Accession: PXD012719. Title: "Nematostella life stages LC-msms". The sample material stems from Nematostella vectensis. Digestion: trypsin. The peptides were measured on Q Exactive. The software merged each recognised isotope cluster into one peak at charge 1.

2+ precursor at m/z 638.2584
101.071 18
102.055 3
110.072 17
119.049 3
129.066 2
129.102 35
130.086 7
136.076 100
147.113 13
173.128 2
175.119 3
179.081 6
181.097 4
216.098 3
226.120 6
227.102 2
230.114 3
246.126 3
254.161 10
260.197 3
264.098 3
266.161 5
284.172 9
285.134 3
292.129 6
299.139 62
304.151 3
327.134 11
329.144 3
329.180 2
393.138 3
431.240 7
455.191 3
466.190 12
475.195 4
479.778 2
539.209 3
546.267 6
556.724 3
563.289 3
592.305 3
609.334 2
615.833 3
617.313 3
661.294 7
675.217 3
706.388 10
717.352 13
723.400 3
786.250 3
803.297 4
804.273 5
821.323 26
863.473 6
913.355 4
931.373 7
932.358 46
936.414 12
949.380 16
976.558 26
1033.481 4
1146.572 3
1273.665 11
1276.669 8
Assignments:
136.076: Imm-Y
299.139: a2
932.358: y7-17
129.102: y1-18
821.323: y6
101.071: Imm-Q
110.072: Imm-H
949.380: y7
147.113: y1
466.190: y7-18^2+
327.134: b2
284.172: y2
931.373: y7-18
130.086: y1-17
431.240: y3
661.294: y5
546.267: y4
292.129: int. YQ
266.161: y2-18
475.195: y7^2+
556.724: y8^2+
285.134: int. FH
455.191: b3
Best candidate: YYQC(cam)DDFHK (very strong, 99%)
PTMs: carbamidomethylation on C4
Monoisotopic mass: 1274.5026 Da
Precursor mass error: -0.3 ppm
Matched intensity: 68%
Cleavages seen: 8 of 8
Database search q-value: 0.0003
Neutral mass: 1274.502 Da
Order not fixed by the main ion series: none